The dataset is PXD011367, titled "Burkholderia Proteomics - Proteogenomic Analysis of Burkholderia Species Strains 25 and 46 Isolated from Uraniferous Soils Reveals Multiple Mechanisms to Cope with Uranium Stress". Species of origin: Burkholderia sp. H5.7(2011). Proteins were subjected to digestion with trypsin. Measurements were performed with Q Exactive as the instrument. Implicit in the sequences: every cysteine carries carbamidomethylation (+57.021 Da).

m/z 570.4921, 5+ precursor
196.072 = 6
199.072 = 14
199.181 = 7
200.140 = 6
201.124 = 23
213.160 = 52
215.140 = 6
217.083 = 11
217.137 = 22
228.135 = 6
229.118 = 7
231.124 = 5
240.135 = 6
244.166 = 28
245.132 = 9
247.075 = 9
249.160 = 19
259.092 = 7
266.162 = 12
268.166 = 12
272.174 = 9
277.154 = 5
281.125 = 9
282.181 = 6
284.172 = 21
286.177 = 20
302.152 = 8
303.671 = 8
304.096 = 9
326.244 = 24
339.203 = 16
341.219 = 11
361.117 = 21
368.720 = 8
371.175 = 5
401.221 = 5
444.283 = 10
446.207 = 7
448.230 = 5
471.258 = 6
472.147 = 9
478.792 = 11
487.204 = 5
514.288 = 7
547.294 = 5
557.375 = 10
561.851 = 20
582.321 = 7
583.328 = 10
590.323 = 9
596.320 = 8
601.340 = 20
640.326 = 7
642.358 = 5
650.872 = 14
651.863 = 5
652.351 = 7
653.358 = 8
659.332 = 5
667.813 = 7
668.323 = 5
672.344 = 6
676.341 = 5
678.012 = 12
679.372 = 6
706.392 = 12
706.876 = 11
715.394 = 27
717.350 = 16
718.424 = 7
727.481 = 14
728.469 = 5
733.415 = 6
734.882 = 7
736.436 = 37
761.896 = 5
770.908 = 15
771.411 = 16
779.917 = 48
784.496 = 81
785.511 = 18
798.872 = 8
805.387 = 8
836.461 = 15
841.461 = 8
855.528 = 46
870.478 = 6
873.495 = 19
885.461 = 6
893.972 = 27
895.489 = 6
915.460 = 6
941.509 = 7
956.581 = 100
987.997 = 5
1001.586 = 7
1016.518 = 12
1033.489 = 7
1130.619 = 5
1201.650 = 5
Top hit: IVLMGSSEGGMDIEEVAEKHPELIHK
Posterior probability: 99%
Modifications: none
Elemental formula: C123H202N32O41S2
Mass error: +3.3 ppm
Matched intensity: 38%
Bond coverage: 15 of 25
Observed mass: 2847.424 Da
Residues whose order the peaks leave open: I1-V2, M4-S6, S7-E8, G10-M11, V16-A17, P21-I24, H25-K26
Peaks accounted for:
213.16: b(2)
266.16: y(2)-H2O
284.17: y(2)
302.15: internal-LMG
304.10: internal-GMD
326.24: b(3)
361.12: internal-GGMD
368.72: y(6)²⁺
401.22: internal-VLMG
487.20: internal-DIEE
583.33: b(6)-H2O
596.32: y(15)³⁺
601.34: b(6)
642.36: y(11)-NH3²⁺
650.87: y(11)²⁺
678.01: y(18)³⁺
706.39: y(12)-H2O²⁺
706.88: y(12)-NH3²⁺
715.39: y(12)²⁺
718.42: y(6)-H2O
736.44: y(6)
770.91: y(13)-H2O²⁺
771.41: y(13)-NH3²⁺
779.92: y(13)²⁺
836.46: y(14)²⁺
873.50: y(7)
885.46: y(15)-NH3²⁺
893.97: y(15)²⁺
988.00: y(17)²⁺
1001.59: y(8)
1016.52: y(18)²⁺
1130.62: y(9)
Probably co-isolated: AITAGGLLSLPK, 2+, precursor 570.85. Ions: y(2) 244.17, b(3) 286.18, y(4) 444.28, b(6) 471.26, y(8) 784.50, y(9) 855.53, y(10) 956.58